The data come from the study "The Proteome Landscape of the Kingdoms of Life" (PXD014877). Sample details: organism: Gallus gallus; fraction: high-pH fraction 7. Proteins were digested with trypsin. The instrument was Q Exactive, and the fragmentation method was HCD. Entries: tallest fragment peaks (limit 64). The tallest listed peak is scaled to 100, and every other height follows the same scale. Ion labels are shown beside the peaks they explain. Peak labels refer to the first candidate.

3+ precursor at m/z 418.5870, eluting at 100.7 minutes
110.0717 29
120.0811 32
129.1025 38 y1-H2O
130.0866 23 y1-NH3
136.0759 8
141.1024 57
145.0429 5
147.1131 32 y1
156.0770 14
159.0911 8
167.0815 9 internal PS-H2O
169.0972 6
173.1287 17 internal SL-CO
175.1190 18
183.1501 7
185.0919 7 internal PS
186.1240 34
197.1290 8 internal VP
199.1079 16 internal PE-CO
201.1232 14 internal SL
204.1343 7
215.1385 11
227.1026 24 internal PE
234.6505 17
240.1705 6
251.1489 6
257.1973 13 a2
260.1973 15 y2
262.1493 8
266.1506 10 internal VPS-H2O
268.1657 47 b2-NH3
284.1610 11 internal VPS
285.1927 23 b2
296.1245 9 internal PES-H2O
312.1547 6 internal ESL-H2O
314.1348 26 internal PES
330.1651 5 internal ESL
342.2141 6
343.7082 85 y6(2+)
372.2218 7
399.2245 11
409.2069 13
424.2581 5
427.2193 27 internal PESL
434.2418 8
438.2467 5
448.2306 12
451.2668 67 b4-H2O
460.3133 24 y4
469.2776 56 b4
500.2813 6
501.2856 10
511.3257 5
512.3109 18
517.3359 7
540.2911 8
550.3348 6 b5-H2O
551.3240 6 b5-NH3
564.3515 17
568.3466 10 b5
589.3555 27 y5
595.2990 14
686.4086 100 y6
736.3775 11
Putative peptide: K(+57.02)VPSVPESLLK
Certainty: tentative, 60%
Other possibilities: (+57.02)-KVPSVPESLLK (speculative, 25%)
The site of the modification is ambiguous.
Observed mass: 1252.739 Da